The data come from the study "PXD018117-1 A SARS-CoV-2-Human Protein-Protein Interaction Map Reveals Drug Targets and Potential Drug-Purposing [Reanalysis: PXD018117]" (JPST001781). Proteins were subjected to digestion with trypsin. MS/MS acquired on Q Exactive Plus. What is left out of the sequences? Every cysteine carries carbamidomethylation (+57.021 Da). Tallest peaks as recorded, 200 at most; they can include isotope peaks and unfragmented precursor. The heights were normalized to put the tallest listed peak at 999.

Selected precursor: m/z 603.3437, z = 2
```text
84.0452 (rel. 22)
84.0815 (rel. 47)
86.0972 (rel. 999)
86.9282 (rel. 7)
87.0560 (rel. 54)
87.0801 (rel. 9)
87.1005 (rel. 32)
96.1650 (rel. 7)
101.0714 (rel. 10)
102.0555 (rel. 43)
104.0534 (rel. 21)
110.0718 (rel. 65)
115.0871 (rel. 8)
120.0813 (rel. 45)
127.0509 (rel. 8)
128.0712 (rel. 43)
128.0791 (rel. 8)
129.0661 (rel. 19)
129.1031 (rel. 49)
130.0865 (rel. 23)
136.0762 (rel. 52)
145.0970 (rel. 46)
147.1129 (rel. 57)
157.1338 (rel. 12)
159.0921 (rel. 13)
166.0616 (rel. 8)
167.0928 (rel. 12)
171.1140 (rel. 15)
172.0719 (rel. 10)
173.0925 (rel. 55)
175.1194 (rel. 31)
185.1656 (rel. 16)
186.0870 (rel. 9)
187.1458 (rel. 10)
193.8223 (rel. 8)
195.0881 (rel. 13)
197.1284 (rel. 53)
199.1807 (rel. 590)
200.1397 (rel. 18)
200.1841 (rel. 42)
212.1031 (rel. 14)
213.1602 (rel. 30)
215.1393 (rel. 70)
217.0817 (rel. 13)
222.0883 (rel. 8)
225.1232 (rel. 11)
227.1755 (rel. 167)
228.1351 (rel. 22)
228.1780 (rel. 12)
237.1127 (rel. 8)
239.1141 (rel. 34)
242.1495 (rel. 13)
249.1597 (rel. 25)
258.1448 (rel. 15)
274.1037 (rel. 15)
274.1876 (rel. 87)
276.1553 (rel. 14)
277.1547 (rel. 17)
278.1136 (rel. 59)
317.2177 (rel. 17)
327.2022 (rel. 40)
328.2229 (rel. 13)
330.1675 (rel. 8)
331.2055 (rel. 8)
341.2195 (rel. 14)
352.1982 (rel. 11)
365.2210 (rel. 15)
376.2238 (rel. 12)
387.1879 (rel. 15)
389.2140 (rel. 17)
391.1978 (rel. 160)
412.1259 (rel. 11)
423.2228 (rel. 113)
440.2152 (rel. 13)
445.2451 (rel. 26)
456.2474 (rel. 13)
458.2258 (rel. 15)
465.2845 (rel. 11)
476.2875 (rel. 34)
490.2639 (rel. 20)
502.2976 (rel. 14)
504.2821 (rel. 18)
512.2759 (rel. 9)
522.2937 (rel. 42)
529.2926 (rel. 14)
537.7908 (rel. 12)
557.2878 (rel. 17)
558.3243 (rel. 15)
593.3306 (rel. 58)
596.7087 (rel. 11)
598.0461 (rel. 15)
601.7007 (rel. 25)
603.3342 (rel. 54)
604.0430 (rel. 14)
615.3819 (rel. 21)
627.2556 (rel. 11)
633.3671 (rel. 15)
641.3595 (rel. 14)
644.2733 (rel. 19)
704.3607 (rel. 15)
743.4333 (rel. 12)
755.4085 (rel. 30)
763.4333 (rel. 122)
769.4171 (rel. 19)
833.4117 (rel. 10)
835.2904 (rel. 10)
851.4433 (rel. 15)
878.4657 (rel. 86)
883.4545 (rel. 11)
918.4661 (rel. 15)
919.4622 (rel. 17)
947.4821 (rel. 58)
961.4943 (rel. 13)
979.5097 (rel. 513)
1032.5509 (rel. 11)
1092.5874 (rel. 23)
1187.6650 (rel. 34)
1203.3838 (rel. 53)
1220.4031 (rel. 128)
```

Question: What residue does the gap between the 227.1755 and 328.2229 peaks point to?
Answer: The observed gap, 101.0474, agrees with the residue mass of threonine (T), 101.0477.

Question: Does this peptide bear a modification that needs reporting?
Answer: No, none to report.

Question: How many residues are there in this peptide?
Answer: Peptide length = 11 residues.

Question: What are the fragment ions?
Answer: y1 147.1129, y2 276.1553, y3 423.2228, y4 522.2937, y5 593.3306, y7 763.4333, y8 878.4657, y9 979.5097, y9 2+ 490.2639, y10 1092.5874, b2 227.1755, b3 328.2229, y1-H2O 129.1031, y1-NH3 130.0865, y2-H2O 258.1448, y4-H2O 504.2821, y9-H2O 961.4943, y10-H2O 2+ 537.7908, a2 199.1807, internal GL 171.1140, internal IT-CO 187.1458, internal IT-H2O 197.1284, internal IT 215.1393, internal TD 217.0817, internal GLA 242.1495, internal TDG 274.1037, internal ITD 330.1675, internal GLAV 341.2195, internal ITDG 387.1879, immonium E-H2O 84.0452, immonium K-NH3 84.0815, immonium L/I 86.0972, immonium E 102.0555, immonium F 120.0813, a2 isotope 200.1841, b2 isotope 228.1780

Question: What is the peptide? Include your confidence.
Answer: LITDGLAVFEK [0.99]